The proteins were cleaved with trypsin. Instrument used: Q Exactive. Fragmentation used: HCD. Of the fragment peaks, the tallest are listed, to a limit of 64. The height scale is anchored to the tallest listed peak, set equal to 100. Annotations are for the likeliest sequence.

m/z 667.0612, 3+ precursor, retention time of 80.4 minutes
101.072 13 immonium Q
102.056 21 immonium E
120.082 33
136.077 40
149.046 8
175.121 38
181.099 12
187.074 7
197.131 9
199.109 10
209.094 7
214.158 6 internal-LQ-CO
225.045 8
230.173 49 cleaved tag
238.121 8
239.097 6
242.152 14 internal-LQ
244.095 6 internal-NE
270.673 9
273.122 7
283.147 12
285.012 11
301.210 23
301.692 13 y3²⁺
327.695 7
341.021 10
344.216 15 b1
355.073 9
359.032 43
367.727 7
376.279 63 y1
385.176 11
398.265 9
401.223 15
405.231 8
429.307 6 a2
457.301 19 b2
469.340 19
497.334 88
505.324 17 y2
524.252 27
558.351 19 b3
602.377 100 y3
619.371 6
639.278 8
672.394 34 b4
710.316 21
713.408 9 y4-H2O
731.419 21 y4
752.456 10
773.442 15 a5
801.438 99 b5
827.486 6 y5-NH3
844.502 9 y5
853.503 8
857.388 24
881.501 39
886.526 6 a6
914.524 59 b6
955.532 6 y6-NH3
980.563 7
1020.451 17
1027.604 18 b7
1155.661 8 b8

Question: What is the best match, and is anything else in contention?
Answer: [TMT6plex]-NITNELLQIEPEK[TMT6plex] (confidence 99%)
Further peaks fit a co-eluting peptide: [TMT6plex]-APVPTGEVYFADSFDR [z=3] - y1 175.121, b2 398.265, b3 497.334, y4 524.252, y5 639.278, y6 710.316, b6 752.456, y7 857.388, b7 881.501, y8 1020.451